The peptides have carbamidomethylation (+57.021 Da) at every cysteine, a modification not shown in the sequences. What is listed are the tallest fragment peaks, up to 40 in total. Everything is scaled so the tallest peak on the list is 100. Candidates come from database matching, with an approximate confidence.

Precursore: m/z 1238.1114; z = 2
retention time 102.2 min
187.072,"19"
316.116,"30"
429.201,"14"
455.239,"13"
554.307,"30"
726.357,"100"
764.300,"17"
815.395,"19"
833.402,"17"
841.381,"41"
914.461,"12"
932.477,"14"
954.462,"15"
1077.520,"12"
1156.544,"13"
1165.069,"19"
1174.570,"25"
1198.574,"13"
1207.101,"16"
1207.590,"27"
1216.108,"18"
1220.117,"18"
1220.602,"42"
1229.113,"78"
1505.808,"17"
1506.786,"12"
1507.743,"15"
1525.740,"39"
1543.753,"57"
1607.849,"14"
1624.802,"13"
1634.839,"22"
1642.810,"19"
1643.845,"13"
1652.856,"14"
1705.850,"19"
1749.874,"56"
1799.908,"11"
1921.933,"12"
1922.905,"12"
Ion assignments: y7 (726.357), precursor-H2O 2+ (1229.113), y14 (1543.753), b16 (1749.874), y8 (841.381), y14-H2O (1525.740), b3 (316.116), y5 (554.307), b15 (1634.839), b22 2+ (1165.069), b2 (187.072), b8-H2O (815.395), y15 (1642.810), b8 (833.402), y9 (954.462), b9 (932.477), b4 (429.201), b22-NH3 2+ (1156.544), y4 (455.239), y15-H2O (1624.802), b18 (1921.933), b9-H2O (914.461)
Ranked matches:
  GEELFTGVVPILVELDGDVNGHK + a calcium ion in place of two protons (+37.947 Da) (site open): 0.90
Species: Aequorea victoria
Measured neutral mass: 2474.208 Da

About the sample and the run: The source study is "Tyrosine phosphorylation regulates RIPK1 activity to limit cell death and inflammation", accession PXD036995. Derived from Homo sapiens. Digestion enzyme: trypsin. Acquisition: HCD on Orbitrap Fusion.